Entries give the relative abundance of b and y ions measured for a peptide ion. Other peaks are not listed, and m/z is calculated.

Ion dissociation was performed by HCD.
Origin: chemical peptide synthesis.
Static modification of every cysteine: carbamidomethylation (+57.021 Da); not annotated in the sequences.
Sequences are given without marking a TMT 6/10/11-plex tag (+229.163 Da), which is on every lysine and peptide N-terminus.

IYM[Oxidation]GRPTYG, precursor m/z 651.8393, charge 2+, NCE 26
```
239.103 | 210 (y2)
343.254 | 999 (b1)
433.741 | 739 (b5++)
437.203 | 629 (y4)
506.318 | 420 (b2)
532.792 | 120 (b7++)
614.323 | 330 (b8++)
650.326 | 270 (y6)
653.353 | 310 (b3)
797.361 | 160 (y7)
866.476 | 140 (b5)
960.424 | 779 (y8)
```

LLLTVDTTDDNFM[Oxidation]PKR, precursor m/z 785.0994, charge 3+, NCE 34
```
175.119 | 232 (y1)
315.218 | 217 (y3++)
343.254 | 999 (b1)
388.736 | 14 (y4++)
456.338 | 811 (b2)
462.270 | 29 (y5++)
519.292 | 680 (y6++)
569.422 | 594 (b3)
576.805 | 405 (y7++)
629.430 | 145 (y3)
670.470 | 376 (b4)
735.366 | 304 (y10++)
769.539 | 203 (b5)
776.465 | 29 (y4)
792.880 | 72 (y11++)
842.414 | 58 (y12++)
884.565 | 434 (b6)
892.938 | 116 (y13++)
949.480 | 101 (y14++)
985.613 | 58 (b7)
1006.022 | 72 (y15++)
1037.576 | 29 (y6)
1086.661 | 29 (b8)
1090.090 | 72 (b15++)
1152.603 | 14 (y7)
1201.688 | 145 (b9)
1316.715 | 159 (b10)
1430.758 | 14 (b11)
```

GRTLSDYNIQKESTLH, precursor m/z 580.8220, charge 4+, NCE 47
```
156.077 | 999 (y1)
222.150 | 30 (b2++)
269.161 | 40 (y2)
272.674 | 10 (b3++)
287.192 | 20 (b1)
329.216 | 10 (b4++)
372.732 | 20 (b5++)
430.245 | 559 (b6++)
443.293 | 20 (b2)
511.777 | 60 (b7++)
544.340 | 10 (b3)
555.288 | 40 (y12+++)
568.799 | 250 (b8++)
579.002 | 20 (b11+++)
622.016 | 20 (b12+++)
625.341 | 30 (b9++)
689.370 | 20 (b10++)
744.457 | 20 (b5)
859.484 | 80 (b6)
1022.547 | 20 (b7)
1136.590 | 50 (b8)
```

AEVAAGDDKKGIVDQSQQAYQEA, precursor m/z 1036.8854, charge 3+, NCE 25
```
843.441 | 749 (b7)
958.468 | 500 (b8)
971.582 | 250 (b13++)
1029.096 | 999 (b14++)
1052.464 | 250 (y9)
1076.094 | 500 (y15++)
1133.608 | 250 (y16++)
```

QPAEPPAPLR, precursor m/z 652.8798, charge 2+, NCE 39
```
175.119 | 340 (y1)
288.203 | 10 (y2)
325.703 | 10 (y6++)
358.229 | 709 (b1)
385.256 | 130 (y3)
455.282 | 50 (b2)
456.293 | 50 (y4)
526.319 | 160 (b3)
553.346 | 100 (y5)
650.398 | 999 (y6)
655.361 | 420 (b4)
752.414 | 30 (b5)
779.441 | 20 (y7)
850.478 | 30 (y8)
920.504 | 30 (b7)
947.531 | 290 (y9)
```

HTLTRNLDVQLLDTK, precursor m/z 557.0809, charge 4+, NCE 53
```
184.118 | 60 (b1++)
234.642 | 40 (b2++)
280.175 | 10 (b5+++)
291.184 | 20 (b3++)
341.708 | 40 (b4++)
367.229 | 420 (b1)
376.276 | 689 (y1)
419.758 | 140 (b5++)
468.277 | 420 (b2)
476.780 | 180 (b6++)
477.323 | 589 (y2)
515.305 | 20 (y11+++)
533.322 | 100 (b7++)
545.324 | 20 (b12+++)
581.361 | 200 (b3)
590.835 | 999 (b8++)
592.350 | 420 (y3)
637.382 | 20 (y9++)
640.370 | 40 (b9++)
682.409 | 140 (b4)
704.399 | 20 (b10++)
705.434 | 60 (y4)
838.510 | 30 (b5)
879.520 | 40 (y13++)
925.520 | 20 (b14++)
952.553 | 100 (b6)
1180.664 | 120 (b8)
```

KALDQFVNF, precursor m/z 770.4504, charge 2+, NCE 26
```
280.129 | 90 (y2)
379.198 | 20 (y3)
443.792 | 290 (b4++)
507.821 | 120 (b5++)
526.266 | 10 (y4)
581.355 | 460 (b6++)
587.428 | 30 (b1)
630.889 | 999 (b7++)
654.325 | 40 (y5)
658.465 | 10 (b2)
687.911 | 769 (b8++)
771.549 | 40 (b3)
886.576 | 140 (b4)
1014.635 | 60 (b5)
1161.703 | 120 (b6)
1260.772 | 160 (b7)
```